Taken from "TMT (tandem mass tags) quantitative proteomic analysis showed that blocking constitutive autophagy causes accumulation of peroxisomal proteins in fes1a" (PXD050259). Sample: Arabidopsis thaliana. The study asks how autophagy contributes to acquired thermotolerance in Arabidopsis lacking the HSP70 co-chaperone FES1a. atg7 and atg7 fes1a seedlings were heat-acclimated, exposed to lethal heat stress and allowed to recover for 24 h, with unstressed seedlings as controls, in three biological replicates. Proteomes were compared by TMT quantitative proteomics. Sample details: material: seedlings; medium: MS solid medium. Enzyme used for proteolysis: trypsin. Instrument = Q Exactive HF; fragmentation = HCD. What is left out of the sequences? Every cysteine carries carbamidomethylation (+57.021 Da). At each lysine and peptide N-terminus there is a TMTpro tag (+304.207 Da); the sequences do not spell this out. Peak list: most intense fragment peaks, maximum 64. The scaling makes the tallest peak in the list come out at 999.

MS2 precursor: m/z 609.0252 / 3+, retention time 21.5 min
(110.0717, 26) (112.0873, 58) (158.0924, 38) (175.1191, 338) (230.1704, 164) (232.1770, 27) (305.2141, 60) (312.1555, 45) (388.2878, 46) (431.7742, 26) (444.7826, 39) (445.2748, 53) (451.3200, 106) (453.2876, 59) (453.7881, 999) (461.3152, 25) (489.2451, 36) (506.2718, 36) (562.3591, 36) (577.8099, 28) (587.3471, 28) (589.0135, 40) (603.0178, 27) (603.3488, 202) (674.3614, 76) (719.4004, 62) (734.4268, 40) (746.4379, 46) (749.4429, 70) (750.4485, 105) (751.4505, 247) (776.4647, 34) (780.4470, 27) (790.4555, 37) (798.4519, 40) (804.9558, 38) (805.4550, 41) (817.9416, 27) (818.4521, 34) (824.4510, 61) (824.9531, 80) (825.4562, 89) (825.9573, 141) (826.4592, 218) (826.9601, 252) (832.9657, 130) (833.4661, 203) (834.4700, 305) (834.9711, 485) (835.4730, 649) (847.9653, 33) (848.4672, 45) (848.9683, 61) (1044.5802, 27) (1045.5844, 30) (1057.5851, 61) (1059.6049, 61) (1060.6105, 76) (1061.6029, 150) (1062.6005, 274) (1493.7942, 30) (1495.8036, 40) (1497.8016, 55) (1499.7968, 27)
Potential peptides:
#1 REEKPAPYAR (probable, 90%)
Theoretical neutral mass: 1824.0503 Da | Explained intensity: 15% | Bond coverage: 6 of 9 | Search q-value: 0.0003 | Order not shown by the fragments: P5-A6, P7-Y8
Annotation: y1 (175.1191); precursor-NH3+++ (603.3488); y6 (674.3614); b3 (719.4004); whole tag (305.2141); R-NH3 immonium (112.0873); y1-NH3 (158.0924); b8++ (790.4555); y4 (506.2718); y4-NH3 (489.2451); a2 (562.3591); precursor-H2O+++ (603.0178); b1 (461.3152)